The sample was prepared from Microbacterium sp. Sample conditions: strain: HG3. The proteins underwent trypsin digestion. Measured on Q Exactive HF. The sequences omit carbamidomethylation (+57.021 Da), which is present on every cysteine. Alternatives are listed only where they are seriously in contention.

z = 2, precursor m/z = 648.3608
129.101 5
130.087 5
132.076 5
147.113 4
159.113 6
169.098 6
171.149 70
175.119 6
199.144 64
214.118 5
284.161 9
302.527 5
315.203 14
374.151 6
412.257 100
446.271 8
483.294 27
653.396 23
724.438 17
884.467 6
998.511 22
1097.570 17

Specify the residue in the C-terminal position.
K = lysine.

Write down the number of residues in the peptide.
The peptide has 13 residues.

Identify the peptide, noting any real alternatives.
VVVNCAGIAPPAK (firm, 99%)

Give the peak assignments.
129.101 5 y1-H2O+
130.087 5 y1-NH3+
132.076 5 ?
147.113 4 y1+
159.113 6 ?
169.098 6 AP internal
171.149 70 a2+
175.119 6 ?
199.144 64 b2+
214.118 5 VN internal
284.161 9 ?
302.527 5 ?
315.203 14 y3+
374.151 6 VNC internal
412.257 100 b4+
446.271 8 ?
483.294 27 y5+
653.396 23 y7+
724.438 17 y8+
884.467 6 b9+
998.511 22 y10+
1097.570 17 y11+

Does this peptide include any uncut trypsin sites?
No.